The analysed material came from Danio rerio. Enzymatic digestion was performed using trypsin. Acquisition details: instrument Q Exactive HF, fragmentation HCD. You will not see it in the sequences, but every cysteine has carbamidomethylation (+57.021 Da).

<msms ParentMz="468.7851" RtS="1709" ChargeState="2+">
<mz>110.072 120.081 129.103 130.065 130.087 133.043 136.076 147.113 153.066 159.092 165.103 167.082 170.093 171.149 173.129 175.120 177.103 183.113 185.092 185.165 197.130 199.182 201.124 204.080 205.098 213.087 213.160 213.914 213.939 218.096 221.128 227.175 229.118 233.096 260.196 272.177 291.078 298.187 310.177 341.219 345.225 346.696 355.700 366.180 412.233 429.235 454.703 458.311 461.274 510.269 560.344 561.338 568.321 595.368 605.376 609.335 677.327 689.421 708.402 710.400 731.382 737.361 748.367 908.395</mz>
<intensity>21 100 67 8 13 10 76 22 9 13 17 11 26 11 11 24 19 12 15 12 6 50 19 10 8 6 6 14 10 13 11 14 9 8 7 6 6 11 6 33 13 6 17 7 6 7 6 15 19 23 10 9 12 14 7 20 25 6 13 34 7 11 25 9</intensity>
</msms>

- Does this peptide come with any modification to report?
  None.

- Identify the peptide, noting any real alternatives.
  1. LIDHILGR [95%]

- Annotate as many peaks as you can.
    175.120 y1
  345.225 y3
  458.311 y4
  595.368 y5
  298.187 y5++
  710.400 y6
  355.700 y6++
  227.175 b2
  346.696 y6-H2O++
  199.182 a2
  366.180 internal-IDH
  110.072 Imm-H

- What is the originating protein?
  C-C motif chemokine 19b precursor (ccl19b, A0A8M1P631), residues 88 to 95.

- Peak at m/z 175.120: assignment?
  The identity of the m/z 175.120 peak is y1: the last residue (R), charge 1+.